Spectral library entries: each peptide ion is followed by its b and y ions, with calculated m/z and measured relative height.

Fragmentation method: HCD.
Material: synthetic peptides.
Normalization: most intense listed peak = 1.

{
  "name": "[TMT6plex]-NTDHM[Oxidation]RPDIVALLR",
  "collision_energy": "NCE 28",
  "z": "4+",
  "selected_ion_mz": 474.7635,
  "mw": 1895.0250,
  "moz": [175.1190, 201.1472, 236.6657, 286.2000, 288.2030, 334.1659, 344.2131, 349.1770, 401.2871, 404.8592, 422.6947, 442.5538, 445.2608, 446.2555, 472.3242, 475.5766, 484.5978, 499.2557, 526.8324, 536.9504, 560.2878, 571.3926, 600.3501, 606.7851, 663.3271, 668.8795, 684.4767, 712.8613, 748.3799, 896.5564],
  "rel": [0.12, 0.02, 0.03, 0.03, 0.19, 0.02, 0.04, 0.09, 0.27, 0.77, 0.02, 0.16, 0.08, 0.20, 1.00, 0.08, 0.01, 0.03, 0.05, 0.03, 0.27, 0.19, 0.11, 0.36, 0.46, 0.06, 0.13, 0.10, 0.07, 0.02],
  "assignment": ["y1", "y3^2", "y4^2", "y5^2", "y2", "b6^3", "b1", "b4^2", "y3", "b8^3", "b5^2", "b9^3", "b2", "y11^3", "y4", "b10^3", "y12^3", "b11^3", "y9^2", "b12^3", "b3", "y5", "y10^2", "b8^2", "b9^2", "y11^2", "y6", "b10^2", "b11^2", "y8"]
}

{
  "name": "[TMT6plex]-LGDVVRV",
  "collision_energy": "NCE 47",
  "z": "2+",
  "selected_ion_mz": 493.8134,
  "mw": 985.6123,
  "moz": [118.0863, 274.1874, 343.2543, 373.2558, 400.2757, 472.3242, 515.3027, 614.3711, 644.3726, 713.4395],
  "rel": [0.02, 0.08, 0.07, 0.31, 0.07, 0.14, 1.00, 0.22, 0.03, 0.06],
  "assignment": ["y1", "y2", "b1", "y3", "b2", "y4", "b3", "b4", "y6", "b5"]
}

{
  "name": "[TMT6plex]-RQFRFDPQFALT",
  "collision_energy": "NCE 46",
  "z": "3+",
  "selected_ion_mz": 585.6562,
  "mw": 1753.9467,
  "moz": [120.0655, 233.1496, 386.2713, 409.2534, 482.7876, 540.3010, 588.8274, 652.8567, 661.3983, 726.3909, 964.5678, 1079.5947],
  "rel": [0.11, 0.03, 0.04, 0.07, 0.08, 1.00, 0.09, 0.12, 0.03, 0.02, 0.01, 0.02],
  "assignment": ["y1", "y2", "b1", "b4^2", "b5^2", "b6^2", "b7^2", "b8^2", "b3", "b9^2", "b5", "b6"]
}

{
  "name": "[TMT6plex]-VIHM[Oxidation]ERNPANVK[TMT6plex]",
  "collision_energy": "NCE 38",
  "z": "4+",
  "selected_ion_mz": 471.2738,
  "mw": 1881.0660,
  "moz": [290.1944, 329.2386, 337.8584, 363.7121, 375.8727, 376.2757, 408.2237, 431.9027, 442.3227, 469.9170, 475.3441, 480.9242, 506.2840, 514.3141, 563.3055, 578.8354, 579.3816, 589.3871, 611.8318, 647.3504, 652.3531, 660.4242, 704.3718, 757.4769],
  "rel": [0.22, 0.28, 0.03, 0.02, 0.34, 1.00, 0.15, 0.06, 0.59, 0.04, 0.35, 0.01, 0.09, 0.04, 0.81, 0.09, 0.05, 0.54, 0.17, 0.09, 0.05, 0.04, 0.11, 0.03],
  "assignment": ["b3^2", "b1", "b6^3", "b4^2", "b7^3", "y1", "b8^3", "b9^3", "b2", "b10^3", "y2", "y10^3", "b6^2", "y7^2", "b7^2", "y8^2", "b3", "y3", "b8^2", "b9^2", "y9^2", "y4", "b10^2", "y5"]
}

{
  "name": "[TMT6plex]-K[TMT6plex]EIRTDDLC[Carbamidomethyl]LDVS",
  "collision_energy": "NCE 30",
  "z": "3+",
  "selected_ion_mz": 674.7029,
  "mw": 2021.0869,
  "moz": [205.1183, 601.3689, 658.8824, 715.4244, 795.4397, 851.9818, 909.4952, 959.0294],
  "rel": [0.13, 0.08, 0.18, 0.05, 0.18, 0.10, 1.00, 0.03],
  "assignment": ["y2", "b6^2", "b7^2", "b8^2", "b9^2", "b10^2", "b11^2", "b12^2"]
}

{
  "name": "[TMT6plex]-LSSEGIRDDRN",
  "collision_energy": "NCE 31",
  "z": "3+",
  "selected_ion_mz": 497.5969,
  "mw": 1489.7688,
  "moz": [133.0608, 289.1619, 343.2543, 404.1888, 423.2148, 430.2863, 486.7874, 517.3184, 519.2158, 544.3009, 574.7682, 601.8144, 646.3609, 703.3824, 816.4664],
  "rel": [0.10, 0.31, 0.12, 0.57, 0.57, 0.16, 0.10, 0.36, 0.19, 1.00, 0.13, 0.75, 0.67, 0.59, 0.07],
  "assignment": ["y1", "y2", "b1", "y3", "y7^2", "b2", "b7^2", "b3", "y4", "b8^2", "y10^2", "b9^2", "b4", "b5", "b6"]
}